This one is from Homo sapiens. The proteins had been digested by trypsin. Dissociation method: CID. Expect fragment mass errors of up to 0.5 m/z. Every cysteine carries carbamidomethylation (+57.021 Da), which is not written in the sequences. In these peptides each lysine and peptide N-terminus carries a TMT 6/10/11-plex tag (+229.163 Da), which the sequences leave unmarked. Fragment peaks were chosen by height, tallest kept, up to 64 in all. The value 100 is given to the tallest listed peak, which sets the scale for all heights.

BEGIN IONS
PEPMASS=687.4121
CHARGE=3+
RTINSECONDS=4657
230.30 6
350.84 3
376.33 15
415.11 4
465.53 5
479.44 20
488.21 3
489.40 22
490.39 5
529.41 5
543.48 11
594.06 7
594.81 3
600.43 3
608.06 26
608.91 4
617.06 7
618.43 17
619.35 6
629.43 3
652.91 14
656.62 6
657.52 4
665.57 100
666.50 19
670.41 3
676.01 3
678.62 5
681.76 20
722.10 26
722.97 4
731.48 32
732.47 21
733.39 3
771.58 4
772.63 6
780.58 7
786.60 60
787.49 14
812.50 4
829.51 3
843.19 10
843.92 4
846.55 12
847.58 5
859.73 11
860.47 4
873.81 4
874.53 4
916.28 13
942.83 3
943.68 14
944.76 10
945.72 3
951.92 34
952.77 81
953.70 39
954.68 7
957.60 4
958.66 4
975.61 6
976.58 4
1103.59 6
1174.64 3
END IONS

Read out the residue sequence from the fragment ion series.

Charge 3+ and m/z 687.4121 put the neutral mass of the precursor at 2059.214 Da.

The y series goes from the C-terminus, and its starting value is water plus a proton (19.018):
y1 376.33: +357.31 = K(+229.16)
y2 489.40: +113.07 = L/I
y3 618.43: +129.03 = E
y4 731.48: +113.05 = L/I
y5 846.55: +115.07 = D
y6 975.61: +129.06 = E
y7 1103.59: +127.98 = Q
Remainder from the last y ion to MH+: 956.63 = a gap of unknown composition

Together the steps give <gap 956.63>QEDLELK, with each open stretch written as its mass. Mass does not tell L from I, so L stands for either.

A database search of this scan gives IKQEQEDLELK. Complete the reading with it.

956.63 = (+229.16)-IK(+229.16)QE (calculated 956.606)
The whole peptide comes to 2059.213 Da, against 2059.214 measured.

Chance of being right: 99%
Peak assignments:
b2^2 350.84
y1 376.33
b4^2 or y6-H2O^2 479.44
y2 489.40
y2+i 490.39
b5^2 or y7-H2O^2 543.48
y3-H2O 600.43
b6^2 608.06
y8^2 617.06
y3 618.43
y3+i 619.35
b7^2 665.57
parent-H2O^3 681.76
b8^2 722.10
y4 731.48
b9^2 786.60
y5-NH3 829.51
b10^2 843.19
y5 846.55
y5+i 847.58
y10^2 859.73
b4 957.60
y6 975.61
y6+i 976.58
y7 1103.59